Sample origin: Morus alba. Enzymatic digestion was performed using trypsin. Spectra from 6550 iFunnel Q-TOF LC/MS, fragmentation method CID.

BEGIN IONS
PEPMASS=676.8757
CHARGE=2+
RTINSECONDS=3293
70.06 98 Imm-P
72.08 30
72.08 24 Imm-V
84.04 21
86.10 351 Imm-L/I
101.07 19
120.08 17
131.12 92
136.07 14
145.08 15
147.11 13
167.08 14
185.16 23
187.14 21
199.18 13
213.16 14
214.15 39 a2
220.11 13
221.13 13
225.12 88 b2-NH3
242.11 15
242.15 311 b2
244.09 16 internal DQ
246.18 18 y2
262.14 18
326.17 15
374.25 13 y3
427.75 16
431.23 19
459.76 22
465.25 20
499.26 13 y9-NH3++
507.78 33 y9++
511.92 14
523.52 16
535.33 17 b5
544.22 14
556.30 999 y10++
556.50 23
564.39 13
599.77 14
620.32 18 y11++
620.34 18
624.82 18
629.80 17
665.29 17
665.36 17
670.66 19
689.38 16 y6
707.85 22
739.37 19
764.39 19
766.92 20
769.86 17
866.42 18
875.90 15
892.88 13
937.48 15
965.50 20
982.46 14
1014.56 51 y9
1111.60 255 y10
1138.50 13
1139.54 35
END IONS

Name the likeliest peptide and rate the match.
#1 IQPPVESLDQVK (99%)